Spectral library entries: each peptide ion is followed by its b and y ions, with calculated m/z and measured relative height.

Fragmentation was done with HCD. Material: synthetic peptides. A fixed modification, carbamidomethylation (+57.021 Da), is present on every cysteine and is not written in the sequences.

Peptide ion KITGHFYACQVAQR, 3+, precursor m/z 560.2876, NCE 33
1) 374.215/999 "y(3)"
2) 473.283/846 "y(4)"
3) 832.409/811 "y(7)"
4) 761.372/711 "y(6)"
5) 175.119/628 "y(1)"
6) 537.314/618 "b(5)"
7) 601.342/612 "y(5)"
8) 995.473/473 "y(8)"
9) 719.338/312 "y(12)^2"
10) 269.161/260 "b(5)^2"
11) 1142.541/252 "y(9)"
12) 342.695/252 "b(6)^2"
13) 684.383/234 "b(6)"
14) 775.880/191 "y(13)^2"
15) 303.178/189 "y(2)"
16) 640.304/184 "y(10)^2"
17) 459.745/180 "b(8)^2"
18) 424.227/175 "b(7)^2"
19) 539.761/141 "b(9)^2"
20) 603.790/96 "b(10)^2"
21) 918.483/94 "b(8)"
22) 668.814/88 "y(11)^2"
23) 242.186/87 "b(2)"
24) 381.190/79 "y(6)^2"
25) 400.255/60 "b(4)"
26) 847.446/56 "b(7)"
27) 1078.514/40 "b(9)"
28) 653.324/33 "b(11)^2"
29) 1206.572/24 "b(10)"
30) 416.708/20 "y(7)^2"
31) 237.145/20 "y(4)^2"
32) 343.234/15 "b(3)"
33) 498.240/13 "y(8)^2"
34) 301.174/11 "y(5)^2"
35) 187.611/11 "y(3)^2"

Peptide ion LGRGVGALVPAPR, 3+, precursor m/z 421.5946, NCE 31
1) 440.262/999 "y(4)"
2) 724.446/467 "b(8)"
3) 611.362/265 "b(7)"
4) 220.634/217 "y(4)^2"
5) 272.172/103 "y(2)"
6) 343.209/63 "y(3)"
7) 539.330/46 "y(5)"
8) 823.515/45 "b(9)"
9) 175.119/38 "y(1)"
10) 540.325/26 "b(6)"
11) 306.185/13 "b(7)^2"
12) 327.214/10 "b(3)"
13) 652.414/9 "y(6)"
14) 270.169/6 "y(5)^2"
15) 362.727/6 "b(8)^2"
16) 483.304/5 "b(5)"
17) 723.451/3 "y(7)"
18) 384.235/2 "b(4)"
19) 270.666/1 "b(6)^2"
20) 171.113/1 "b(2)"

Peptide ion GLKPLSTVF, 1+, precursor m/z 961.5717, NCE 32
1) 663.371/999 "y(6)"
2) 791.466/397 "y(7)"
3) 509.345/301 "b(5)"
4) 796.493/248 "b(8)"
5) 396.261/229 "b(4)"
6) 697.424/219 "b(7)"
7) 596.377/185 "b(6)"
8) 265.155/104 "y(2)"
9) 453.234/61 "y(4)"

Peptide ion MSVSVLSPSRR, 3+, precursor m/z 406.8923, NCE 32
1) 544.315/999 "y(10)^2"
2) 451.264/825 "y(8)^2"
3) 500.799/500 "y(9)^2"
4) 175.119/345 "y(1)"
5) 358.214/200 "y(6)^2"
6) 407.748/187 "y(7)^2"
7) 602.337/166 "y(5)"
8) 515.305/159 "y(4)"
9) 219.080/152 "b(2)"
10) 715.421/146 "y(6)"
11) 301.672/112 "y(5)^2"
12) 258.156/87 "y(4)^2"
13) 901.521/56 "y(8)"
14) 814.489/27 "y(7)"
15) 418.252/15 "y(3)"
16) 331.220/11 "y(2)"
17) 318.148/6 "b(3)"

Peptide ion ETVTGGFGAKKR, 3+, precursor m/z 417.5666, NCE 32
1) 461.267/999 "y(9)^2"
2) 410.743/903 "y(8)^2"
3) 559.367/649 "y(5)"
4) 382.232/340 "y(7)^2"
5) 820.479/255 "y(8)"
6) 353.722/228 "y(6)^2"
7) 175.119/220 "y(1)"
8) 763.457/147 "y(7)"
9) 280.187/133 "y(5)^2"
10) 431.309/132 "y(3)"
11) 706.436/130 "y(6)"
12) 502.346/125 "y(4)"
13) 510.801/98 "y(10)^2"
14) 921.526/97 "y(9)"
15) 303.214/89 "y(2)"
16) 231.098/44 "b(2)"
17) 251.677/15 "y(4)^2"
18) 216.158/13 "y(3)^2"

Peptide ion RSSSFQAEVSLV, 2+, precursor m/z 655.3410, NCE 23
1) 893.411/999 "b(8)"
2) 992.480/947 "b(9)"
3) 1079.512/907 "b(10)"
4) 447.209/863 "b(8)^2"
5) 540.259/744 "b(10)^2"
6) 496.743/696 "b(9)^2"
7) 231.170/532 "y(2)"
8) 764.369/451 "b(7)"
9) 693.331/427 "b(6)"
10) 318.202/272 "y(3)"
11) 382.688/203 "b(7)^2"
12) 1192.596/165 "b(11)"
13) 565.273/129 "b(5)"
14) 596.801/114 "b(11)^2"
15) 417.271/91 "y(4)"
16) 347.169/65 "b(6)^2"
17) 546.313/55 "y(5)"
18) 118.086/46 "y(1)"
19) 418.204/31 "b(4)"
20) 617.350/18 "y(6)"

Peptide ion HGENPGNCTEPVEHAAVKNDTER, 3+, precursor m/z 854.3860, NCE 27
1) 1062.492/999 "y(19)^2"
2) 932.480/773 "y(8)"
3) 733.373/771 "y(13)^2"
4) 438.173/675 "b(4)"
5) 779.821/623 "b(14)^2"
6) 570.791/591 "y(10)^2"
7) 1003.517/565 "y(9)"
8) 815.339/525 "b(15)^2"
9) 1096.411/524 "b(10)"
10) 195.088/504 "b(2)"
11) 1212.546/493 "y(22)^2"
12) 850.858/466 "b(16)^2"
13) 1184.035/458 "y(21)^2"
14) 1119.514/447 "y(20)^2"
15) 861.442/375 "y(7)"
16) 405.209/338 "y(3)"
17) 762.374/270 "y(6)"
18) 1194.020/269 "b(22)^2"
19) 324.130/261 "b(3)"
20) 175.119/254 "y(1)"
21) 1078.974/236 "b(20)^2"

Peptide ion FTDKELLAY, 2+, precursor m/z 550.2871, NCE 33
1) 182.081/999 "y(1)"
2) 734.372/406 "b(6)"
3) 253.118/391 "y(2)"
4) 847.456/260 "b(7)"
5) 621.288/160 "b(5)"
6) 918.493/130 "b(8)"
7) 249.123/86 "b(2)"
8) 851.451/61 "y(7)"
9) 492.245/59 "b(4)"
10) 952.499/36 "y(8)"
11) 364.150/24 "b(3)"
12) 367.690/19 "b(6)^2"
13) 736.424/16 "y(6)"
14) 424.232/16 "b(7)^2"
15) 366.202/13 "y(3)"

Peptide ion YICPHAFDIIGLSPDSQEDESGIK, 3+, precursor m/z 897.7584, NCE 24
1) 1204.533/999 "y(11)"
2) 602.770/873 "y(11)^2"
3) 1291.565/362 "y(12)"
4) 646.286/338 "y(12)^2"
5) 1287.619/294 "b(11)"
6) 644.313/252 "b(11)^2"
7) 1117.514/221 "b(9)"
8) 744.371/188 "b(13)^2"
9) 1487.735/187 "b(13)"
10) 1230.598/159 "b(10)"
11) 1400.703/134 "b(12)"
12) 992.453/118 "y(9)"
13) 1461.670/102 "y(14)"
14) 1004.429/94 "b(8)"
15) 1107.480/80 "y(10)"
16) 700.855/80 "b(12)^2"
17) 559.260/73 "b(9)^2"
18) 777.362/57 "y(7)"
19) 648.320/47 "y(6)"
20) 905.421/45 "y(8)"
21) 731.339/42 "y(14)^2"
22) 502.718/41 "b(8)^2"
23) 533.293/38 "y(5)"
24) 437.185/35 "b(3)"
25) 147.113/34 "y(1)"
26) 404.250/33 "y(4)"
27) 615.802/32 "b(10)^2"
28) 1404.649/31 "y(13)"
29) 889.403/28 "b(7)"
30) 277.155/27 "b(2)"
31) 317.218/20 "y(3)"
32) 787.881/19 "y(15)^2"
33) 1128.045/16 "y(21)^2"
34) 1208.060/15 "y(22)^2"
35) 742.334/15 "b(6)"
36) 1079.519/14 "y(20)^2"
37) 702.828/13 "y(13)^2"
38) 792.898/12 "b(14)^2"

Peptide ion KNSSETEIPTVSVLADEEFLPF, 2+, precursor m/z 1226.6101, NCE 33
1) 263.139/999 "y(2)"
2) 889.426/376 "b(8)"
3) 776.342/101 "b(7)"
4) 376.223/84 "y(3)"
5) 1186.595/51 "b(11)"
6) 647.299/32 "b(6)"
7) 546.252/31 "b(5)"
8) 637.317/29 "b(12)^2"
9) 743.393/28 "b(14)^2"
10) 686.851/23 "b(13)^2"
11) 986.479/17 "b(9)"
12) 1087.527/15 "b(10)"
13) 836.425/13 "b(16)^2"
14) 593.801/12 "b(11)^2"
15) 243.145/12 "b(2)"
16) 166.086/12 "y(1)"
17) 1273.627/11 "b(12)"
18) 778.912/11 "b(15)^2"
19) 330.177/10 "b(3)"
20) 900.947/9 "b(17)^2"
21) 965.468/6 "b(18)^2"
22) 1372.695/5 "b(13)"
23) 417.209/4 "b(4)"
24) 1039.002/4 "b(19)^2"
25) 523.292/3 "y(4)"